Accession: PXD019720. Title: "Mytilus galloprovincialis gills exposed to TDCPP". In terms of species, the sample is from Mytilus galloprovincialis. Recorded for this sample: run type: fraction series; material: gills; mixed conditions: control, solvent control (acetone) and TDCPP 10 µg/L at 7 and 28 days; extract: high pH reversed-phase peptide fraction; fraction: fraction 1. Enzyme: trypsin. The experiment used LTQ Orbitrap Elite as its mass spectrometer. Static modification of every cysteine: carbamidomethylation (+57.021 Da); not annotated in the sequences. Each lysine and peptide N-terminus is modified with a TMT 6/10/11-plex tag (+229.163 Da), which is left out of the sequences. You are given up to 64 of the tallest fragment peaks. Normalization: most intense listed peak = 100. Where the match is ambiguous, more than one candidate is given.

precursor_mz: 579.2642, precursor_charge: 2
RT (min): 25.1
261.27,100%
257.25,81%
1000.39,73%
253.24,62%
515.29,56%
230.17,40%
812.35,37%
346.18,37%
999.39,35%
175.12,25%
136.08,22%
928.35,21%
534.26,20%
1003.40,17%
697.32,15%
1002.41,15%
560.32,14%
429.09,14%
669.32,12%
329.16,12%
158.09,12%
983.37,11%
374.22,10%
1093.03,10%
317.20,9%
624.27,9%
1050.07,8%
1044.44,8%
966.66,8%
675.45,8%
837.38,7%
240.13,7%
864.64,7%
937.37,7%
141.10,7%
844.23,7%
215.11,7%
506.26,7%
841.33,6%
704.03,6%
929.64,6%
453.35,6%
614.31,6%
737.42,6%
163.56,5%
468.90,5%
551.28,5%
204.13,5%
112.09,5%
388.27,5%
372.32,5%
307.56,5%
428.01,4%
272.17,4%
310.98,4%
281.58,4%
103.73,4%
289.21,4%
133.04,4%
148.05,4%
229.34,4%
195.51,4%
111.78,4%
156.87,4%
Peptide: SGCYDNGR 98%
PTMs: only the fixed ones | Chemical formula: C43[13C]4H73N14[15N]O17S | Calculated monoisotopic mass: 1156.5134 Da | Precursor error: +0.4 ppm | Intensity explained: 30% | Backbone bonds with an ion: 6 of 7 | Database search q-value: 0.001 | Protein match: Uncharacterized protein (MGAL_10B001637, A0A8B6CB58) | Observed mass: 1156.514 Da | Order not shown by the fragments: N6-G7
Ions assigned: y1 175.12 | y3 346.18 | y5 624.27 | y7 841.33 | b1 317.20 | b2 374.22 | b3 534.26 | b4 697.32 | b5 812.35 | y1-NH3 158.09 | y2-NH3 215.11 | y3-NH3 329.16 | a1 289.21 | a3 506.26 | a4 669.32 | immonium R-NH3 112.09 | immonium C(cam) 133.04 | immonium Y 136.08 | tag ion 230.17